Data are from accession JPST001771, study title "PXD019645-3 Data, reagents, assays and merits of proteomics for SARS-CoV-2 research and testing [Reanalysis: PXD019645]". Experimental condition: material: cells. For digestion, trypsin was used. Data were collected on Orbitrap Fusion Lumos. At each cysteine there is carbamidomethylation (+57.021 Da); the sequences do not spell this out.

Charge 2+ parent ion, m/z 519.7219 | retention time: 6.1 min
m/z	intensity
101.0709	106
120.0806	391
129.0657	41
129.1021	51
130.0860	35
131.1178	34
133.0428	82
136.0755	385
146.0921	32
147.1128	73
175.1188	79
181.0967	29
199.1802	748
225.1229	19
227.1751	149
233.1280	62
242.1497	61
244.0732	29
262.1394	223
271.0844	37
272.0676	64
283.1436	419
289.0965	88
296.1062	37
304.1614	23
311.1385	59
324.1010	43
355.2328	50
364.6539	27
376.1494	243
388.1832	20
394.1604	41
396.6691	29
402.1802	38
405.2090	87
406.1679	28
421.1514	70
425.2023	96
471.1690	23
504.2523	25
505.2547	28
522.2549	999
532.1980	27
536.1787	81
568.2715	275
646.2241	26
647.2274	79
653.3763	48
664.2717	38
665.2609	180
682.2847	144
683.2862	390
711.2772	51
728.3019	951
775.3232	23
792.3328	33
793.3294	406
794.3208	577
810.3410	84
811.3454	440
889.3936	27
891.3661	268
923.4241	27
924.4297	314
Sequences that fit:
1. FYCYTER - 0.99
Molecular formula: C47H63N11O14S
Precursor mass error: +1.5 ppm
Matched intensity: 35%
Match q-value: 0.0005
Peak annotations: y5 728.3019, a2 283.1436, imm(F) 120.0806, imm(Y) 136.0755, y4 568.2715, y6 891.3661, int YTE-18 376.1494, y3 405.2090, imm(C(cam)) 133.0428, y1 175.1188, b2 311.1385, y5-17 711.2772, int YTE 394.1604, y5^2+ 364.6539, y2 304.1614, b3 471.1690, y3-17 388.1832